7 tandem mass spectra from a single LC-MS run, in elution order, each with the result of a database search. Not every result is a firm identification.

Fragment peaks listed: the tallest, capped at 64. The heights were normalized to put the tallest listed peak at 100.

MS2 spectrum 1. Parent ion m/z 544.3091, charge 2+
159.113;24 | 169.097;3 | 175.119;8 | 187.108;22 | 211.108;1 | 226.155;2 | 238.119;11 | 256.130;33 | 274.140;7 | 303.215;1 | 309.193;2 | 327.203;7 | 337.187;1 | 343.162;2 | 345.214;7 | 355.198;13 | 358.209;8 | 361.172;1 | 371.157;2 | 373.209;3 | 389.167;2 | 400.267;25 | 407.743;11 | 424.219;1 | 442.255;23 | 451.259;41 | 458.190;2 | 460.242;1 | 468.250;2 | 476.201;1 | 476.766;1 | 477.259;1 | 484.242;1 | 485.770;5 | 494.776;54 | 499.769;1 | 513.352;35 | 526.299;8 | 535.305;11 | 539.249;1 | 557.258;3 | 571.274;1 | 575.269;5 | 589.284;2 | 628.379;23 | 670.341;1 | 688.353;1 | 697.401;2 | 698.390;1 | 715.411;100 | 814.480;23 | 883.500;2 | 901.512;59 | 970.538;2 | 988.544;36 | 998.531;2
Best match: none found

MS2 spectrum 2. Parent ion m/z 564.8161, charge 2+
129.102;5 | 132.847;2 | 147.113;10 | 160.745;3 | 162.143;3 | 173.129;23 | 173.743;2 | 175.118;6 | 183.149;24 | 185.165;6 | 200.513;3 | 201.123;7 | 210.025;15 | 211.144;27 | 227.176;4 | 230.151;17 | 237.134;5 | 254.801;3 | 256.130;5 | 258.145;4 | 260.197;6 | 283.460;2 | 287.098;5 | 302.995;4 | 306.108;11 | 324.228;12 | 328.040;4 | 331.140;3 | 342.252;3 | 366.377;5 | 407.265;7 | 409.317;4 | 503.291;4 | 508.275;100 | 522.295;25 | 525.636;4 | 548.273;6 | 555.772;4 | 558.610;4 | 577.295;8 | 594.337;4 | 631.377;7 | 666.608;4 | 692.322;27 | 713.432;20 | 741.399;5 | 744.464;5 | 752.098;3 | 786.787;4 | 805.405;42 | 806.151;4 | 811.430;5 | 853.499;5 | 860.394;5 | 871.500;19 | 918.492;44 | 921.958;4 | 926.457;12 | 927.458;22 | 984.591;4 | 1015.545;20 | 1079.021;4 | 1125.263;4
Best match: LPLLDNSQTK (probable, 95%)
Bonds covered: 6 of 9
From protein: Transketolase (tkt, A0A916KM60)
Fragment annotation:
- 129.10: y1-H2O
- 147.11: y1
- 183.15: a2
- 211.14: b2
- 227.18: int(LL)
- 230.15: y2-H2O
- 324.23: b3
- 508.28: y9++
- 577.30: y5
- 692.32: y6
- 805.41: y7
- 918.49: y8
- 1015.55: y9

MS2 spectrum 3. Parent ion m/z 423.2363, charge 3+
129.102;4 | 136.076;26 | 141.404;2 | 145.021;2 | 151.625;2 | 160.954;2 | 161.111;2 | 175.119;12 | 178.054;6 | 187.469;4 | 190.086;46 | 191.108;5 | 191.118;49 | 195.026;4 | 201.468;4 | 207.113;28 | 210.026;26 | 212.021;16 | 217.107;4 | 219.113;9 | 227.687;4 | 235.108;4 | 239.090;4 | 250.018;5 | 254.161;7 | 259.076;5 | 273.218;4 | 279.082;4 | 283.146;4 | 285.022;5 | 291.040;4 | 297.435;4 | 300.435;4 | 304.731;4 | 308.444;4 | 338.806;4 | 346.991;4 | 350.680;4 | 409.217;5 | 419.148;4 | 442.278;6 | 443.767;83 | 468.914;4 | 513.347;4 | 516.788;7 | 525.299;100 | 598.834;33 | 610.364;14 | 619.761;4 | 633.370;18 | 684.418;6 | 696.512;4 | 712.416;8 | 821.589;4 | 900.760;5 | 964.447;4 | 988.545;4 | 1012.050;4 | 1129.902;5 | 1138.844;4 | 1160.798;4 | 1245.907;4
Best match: AFYPRPVVYR (probable, 90%)
Bonds covered: 5 of 9
From protein: Phosphoenolpyruvate synthase (ppsA, A0A916KM13)
Fragment annotation:
- 136.08: immonium Y
- 175.12: y1
- 191.12: a2
- 219.11: b2
- 254.16: int(PR)
- 443.77: y7++
- 516.79: y8-NH3++
- 525.30: y8++
- 598.83: y9++
- 633.37: y5
- 712.42: int(PRPVVY)

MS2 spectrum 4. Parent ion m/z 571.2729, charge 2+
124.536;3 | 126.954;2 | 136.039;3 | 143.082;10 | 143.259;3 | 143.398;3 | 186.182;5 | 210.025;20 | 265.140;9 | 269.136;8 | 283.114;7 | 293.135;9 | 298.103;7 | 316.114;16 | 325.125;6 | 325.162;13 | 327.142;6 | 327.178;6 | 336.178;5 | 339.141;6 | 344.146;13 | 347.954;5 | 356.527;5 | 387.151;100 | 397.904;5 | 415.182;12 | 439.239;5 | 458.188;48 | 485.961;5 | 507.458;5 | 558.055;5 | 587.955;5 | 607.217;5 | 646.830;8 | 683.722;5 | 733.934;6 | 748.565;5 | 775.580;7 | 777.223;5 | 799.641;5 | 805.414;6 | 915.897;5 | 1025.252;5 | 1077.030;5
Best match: no reliable match

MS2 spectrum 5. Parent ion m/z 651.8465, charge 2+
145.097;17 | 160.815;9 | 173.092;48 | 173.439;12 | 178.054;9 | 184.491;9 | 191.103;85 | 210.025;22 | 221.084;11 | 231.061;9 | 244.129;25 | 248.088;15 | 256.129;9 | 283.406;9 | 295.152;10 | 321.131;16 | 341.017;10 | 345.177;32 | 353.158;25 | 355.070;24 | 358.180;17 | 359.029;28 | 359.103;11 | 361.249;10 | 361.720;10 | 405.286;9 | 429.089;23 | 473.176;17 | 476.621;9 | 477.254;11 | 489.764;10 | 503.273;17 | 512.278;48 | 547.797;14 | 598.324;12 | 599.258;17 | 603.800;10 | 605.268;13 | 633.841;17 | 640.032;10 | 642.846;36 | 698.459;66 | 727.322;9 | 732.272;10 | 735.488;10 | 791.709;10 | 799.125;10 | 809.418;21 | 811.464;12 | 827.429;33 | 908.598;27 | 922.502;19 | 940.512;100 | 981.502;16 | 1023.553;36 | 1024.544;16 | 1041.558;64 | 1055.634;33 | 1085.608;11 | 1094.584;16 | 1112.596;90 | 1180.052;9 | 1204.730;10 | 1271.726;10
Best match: EAEIRDILTATA (favoured, 70%)
Fragment annotation:
- 173.09: a2
- 191.10: y2
- 244.13: y3-H2O
- 345.18: y4-H2O
- 512.28: b9-H2O++
- 547.80: b10-H2O++
- 598.32: b11-H2O++
- 642.85: precursor-H2O++
- 809.42: b7-H2O
- 827.43: b7
- 922.50: b8-H2O
- 940.51: b8
- 1023.55: b9-H2O
- 1041.56: b9
- 1094.58: b10-H2O
- 1112.60: b10

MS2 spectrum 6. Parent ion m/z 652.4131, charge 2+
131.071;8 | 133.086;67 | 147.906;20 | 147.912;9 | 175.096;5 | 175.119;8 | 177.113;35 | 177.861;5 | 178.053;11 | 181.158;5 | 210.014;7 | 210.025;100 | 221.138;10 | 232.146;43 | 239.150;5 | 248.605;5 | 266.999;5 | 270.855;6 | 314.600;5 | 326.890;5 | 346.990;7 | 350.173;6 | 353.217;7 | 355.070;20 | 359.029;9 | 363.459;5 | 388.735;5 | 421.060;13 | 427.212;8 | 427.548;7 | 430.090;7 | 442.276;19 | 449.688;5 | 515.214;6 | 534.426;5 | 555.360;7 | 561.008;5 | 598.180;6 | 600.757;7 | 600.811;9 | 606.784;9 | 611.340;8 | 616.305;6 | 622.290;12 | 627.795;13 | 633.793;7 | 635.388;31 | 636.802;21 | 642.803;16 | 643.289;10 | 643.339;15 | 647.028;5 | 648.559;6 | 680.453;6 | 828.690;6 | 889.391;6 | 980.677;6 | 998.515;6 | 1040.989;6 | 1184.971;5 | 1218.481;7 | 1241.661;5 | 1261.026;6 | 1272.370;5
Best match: not identified

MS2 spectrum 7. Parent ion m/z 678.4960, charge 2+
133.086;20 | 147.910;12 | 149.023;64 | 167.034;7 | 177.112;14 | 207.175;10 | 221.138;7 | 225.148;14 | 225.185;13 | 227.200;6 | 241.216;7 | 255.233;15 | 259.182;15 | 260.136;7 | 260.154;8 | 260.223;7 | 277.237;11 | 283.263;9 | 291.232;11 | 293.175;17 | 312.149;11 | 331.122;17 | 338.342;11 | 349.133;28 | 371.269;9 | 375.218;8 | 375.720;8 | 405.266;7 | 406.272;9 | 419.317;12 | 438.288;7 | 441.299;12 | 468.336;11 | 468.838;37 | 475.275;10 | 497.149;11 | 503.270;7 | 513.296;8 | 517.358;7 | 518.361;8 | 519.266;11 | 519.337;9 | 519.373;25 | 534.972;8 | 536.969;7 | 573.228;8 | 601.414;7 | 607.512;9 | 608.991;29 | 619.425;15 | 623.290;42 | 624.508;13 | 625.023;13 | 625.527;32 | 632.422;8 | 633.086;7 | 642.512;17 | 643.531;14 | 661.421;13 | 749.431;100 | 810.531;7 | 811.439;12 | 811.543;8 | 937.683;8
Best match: unknown

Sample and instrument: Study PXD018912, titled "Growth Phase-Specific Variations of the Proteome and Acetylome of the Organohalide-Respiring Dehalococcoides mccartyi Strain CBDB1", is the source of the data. The material is from Dehalococcoides mccartyi CBDB1. Urea lysis with freeze/thaw and sonication, DTT/IAA, trypsin digestion, C18 desalting; acetyl-lysine peptides enriched with PTMScan antibody beads; nanoLC C18 100 min gradient, Orbitrap Fusion or Q Exactive HF, HCD data-dependent acquisition. For digestion, trypsin was used.